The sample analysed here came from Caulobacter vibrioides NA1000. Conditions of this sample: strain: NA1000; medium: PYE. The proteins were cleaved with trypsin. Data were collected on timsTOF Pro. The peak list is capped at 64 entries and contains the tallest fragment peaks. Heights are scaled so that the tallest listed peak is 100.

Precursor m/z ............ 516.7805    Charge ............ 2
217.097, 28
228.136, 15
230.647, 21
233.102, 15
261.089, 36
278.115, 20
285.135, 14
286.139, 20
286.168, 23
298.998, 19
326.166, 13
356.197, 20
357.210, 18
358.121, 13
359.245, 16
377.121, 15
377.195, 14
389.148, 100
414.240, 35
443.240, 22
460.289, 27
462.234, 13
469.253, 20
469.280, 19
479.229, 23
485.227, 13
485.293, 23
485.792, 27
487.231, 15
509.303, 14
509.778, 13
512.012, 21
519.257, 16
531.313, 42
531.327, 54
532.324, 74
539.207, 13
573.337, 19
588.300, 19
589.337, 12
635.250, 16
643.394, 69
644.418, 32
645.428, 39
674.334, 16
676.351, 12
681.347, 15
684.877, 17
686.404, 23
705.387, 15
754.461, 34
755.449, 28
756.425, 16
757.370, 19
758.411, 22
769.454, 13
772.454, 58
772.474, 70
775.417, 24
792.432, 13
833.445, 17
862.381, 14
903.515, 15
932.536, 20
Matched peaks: 359.245 -> y3; 460.289 -> y4; 230.647 -> y4++; 531.327 -> y5; 644.418 -> y6; 772.474 -> y7; 261.089 -> b2; 389.148 -> b3; 754.461 -> y7-H2O; 755.449 -> y7-NH3
Putative IDs:
1. MEQLATLAR	high, 98%
Mods: none; Calculated monoisotopic mass: 1031.5434 Da; Error: +3.0 ppm; Bond coverage: 5 of 8; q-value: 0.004; From protein: Signal recognition particle protein (srp, A0A0H3CCF4); Protein positions: 146-154; Taxon: Caulobacter vibrioides; Neutral mass: 1031.546 Da